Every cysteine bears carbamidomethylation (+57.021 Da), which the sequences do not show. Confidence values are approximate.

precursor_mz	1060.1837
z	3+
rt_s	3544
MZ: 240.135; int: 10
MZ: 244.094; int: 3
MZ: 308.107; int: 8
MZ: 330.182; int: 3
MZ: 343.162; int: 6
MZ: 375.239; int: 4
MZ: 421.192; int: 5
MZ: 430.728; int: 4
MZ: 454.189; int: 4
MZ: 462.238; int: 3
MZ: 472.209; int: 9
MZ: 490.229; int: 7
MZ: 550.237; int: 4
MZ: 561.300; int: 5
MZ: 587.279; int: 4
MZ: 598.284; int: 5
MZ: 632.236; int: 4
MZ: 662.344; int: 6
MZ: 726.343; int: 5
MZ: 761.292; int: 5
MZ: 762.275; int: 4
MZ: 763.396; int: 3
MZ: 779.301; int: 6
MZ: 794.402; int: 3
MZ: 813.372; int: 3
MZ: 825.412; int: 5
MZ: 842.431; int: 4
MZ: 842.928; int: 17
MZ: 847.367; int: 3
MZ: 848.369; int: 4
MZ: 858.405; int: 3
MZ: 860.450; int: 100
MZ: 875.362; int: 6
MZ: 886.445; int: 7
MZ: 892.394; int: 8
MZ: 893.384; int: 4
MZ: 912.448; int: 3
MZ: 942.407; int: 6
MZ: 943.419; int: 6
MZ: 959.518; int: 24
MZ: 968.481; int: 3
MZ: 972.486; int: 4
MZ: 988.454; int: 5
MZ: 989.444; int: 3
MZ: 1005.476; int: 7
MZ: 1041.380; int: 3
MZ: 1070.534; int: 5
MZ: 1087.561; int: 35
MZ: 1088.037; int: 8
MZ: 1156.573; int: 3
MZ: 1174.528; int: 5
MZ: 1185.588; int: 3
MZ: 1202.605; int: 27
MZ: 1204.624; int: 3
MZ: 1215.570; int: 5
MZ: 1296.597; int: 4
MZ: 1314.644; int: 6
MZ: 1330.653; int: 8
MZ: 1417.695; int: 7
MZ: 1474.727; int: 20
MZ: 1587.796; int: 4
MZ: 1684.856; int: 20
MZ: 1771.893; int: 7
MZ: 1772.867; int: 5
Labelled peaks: y3 +TVR at 375.239, y5 +GE at 561.300, y6 +T at 662.344, y7 +T at 763.396, y8 +P at 860.450, y8++ at 430.728, y9 +V at 959.518, y10 +Q at 1087.561, y11 +N[+0.9840] at 1202.605, y12 +Q at 1330.653, y13 +S at 1417.695, y14 +G at 1474.727, y15 +L at 1587.796, y15++ at 794.402, y16 +P at 1684.856, y16++ at 842.928, y17 +S at 1771.893, y17++ at 886.445, b2 +FC at 308.107, b3 +L at 421.192, b4 +E at 550.237, b6 +ND at 779.301, b7 +I at 892.394, b8 +L at 1005.476, y8-H2O at 842.431, y10-NH3 at 1070.534, y11-NH3 at 1185.588, b6-H2O at 761.292, b6-NH3 at 762.275, b7-NH3 at 875.362, b8-NH3 at 988.454, int(PAA) at 240.135, int(EN) at 244.094, int(NDI) at 343.162, int(LEND) at 472.209, int(PAAYS) at 490.229, int(PLGSQN[+0.9840]) at 598.284
Possible sequences:
- FCLENDILPAAYSPLGSQN[+0.9840]QVPTTGETVR	0.70
- FCLENDILPAAYSPLGSQNQ[+0.9840]VPTTGETVR	0.25
Same sequence; the site is what is uncertain.
Measured neutral mass: 3177.529 Da

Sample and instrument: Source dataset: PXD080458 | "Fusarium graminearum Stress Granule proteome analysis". Source species: Fusarium graminearum. The sample: extract: stress granule-enriched fraction. Peptides were produced with trypsin as the protease. Instrument: Q Exactive.